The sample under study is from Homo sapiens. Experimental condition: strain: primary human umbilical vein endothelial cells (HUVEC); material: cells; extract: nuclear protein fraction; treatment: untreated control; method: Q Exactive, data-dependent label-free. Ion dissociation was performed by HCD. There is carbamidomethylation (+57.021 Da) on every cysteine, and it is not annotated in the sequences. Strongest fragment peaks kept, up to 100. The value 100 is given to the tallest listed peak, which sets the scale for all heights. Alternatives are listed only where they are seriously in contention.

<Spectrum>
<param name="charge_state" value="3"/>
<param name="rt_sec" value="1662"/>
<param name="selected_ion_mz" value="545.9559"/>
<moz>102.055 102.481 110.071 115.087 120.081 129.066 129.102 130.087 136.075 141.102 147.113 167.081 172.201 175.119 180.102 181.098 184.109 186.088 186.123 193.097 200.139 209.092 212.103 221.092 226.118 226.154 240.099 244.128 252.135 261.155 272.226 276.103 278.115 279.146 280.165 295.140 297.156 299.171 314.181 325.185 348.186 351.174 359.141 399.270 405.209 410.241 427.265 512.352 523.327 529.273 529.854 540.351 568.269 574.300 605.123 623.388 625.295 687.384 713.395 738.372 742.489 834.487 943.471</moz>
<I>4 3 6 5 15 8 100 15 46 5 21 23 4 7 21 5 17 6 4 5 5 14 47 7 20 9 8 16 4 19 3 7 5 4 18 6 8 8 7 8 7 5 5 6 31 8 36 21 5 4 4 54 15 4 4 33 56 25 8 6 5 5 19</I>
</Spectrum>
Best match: KGQILM(ox)PNIGYGSNK [0.99]
Modifications: oxidation on M6
Theoretical neutral mass: 1634.8450 Da
Species: Homo sapiens
Annotation: 129.102 = y1-H2O; 625.295 = y6; 540.351 = b5; 212.103 = internal-PN; 136.075 = imm(Y); 427.265 = b4; 623.388 = b6-CH4SO; 405.209 = y4; 687.384 = b6; 147.113 = y1; 512.352 = a5; 261.155 = y2; 184.109 = internal-PN-CO; 244.128 = y2-NH3; 568.269 = y5; 130.087 = y1-NH3; 410.241 = b4-NH3; 325.185 = internal-PNI; 299.171 = internal-GQI; 297.156 = b3-NH3; 221.092 = internal-GY; 348.186 = y3; 314.181 = b3; 399.270 = a4; 186.088 = internal-GQ; 738.372 = y7; 193.097 = internal-GY-CO; 523.327 = b5-NH3; 278.115 = internal-GYG; 186.123 = b2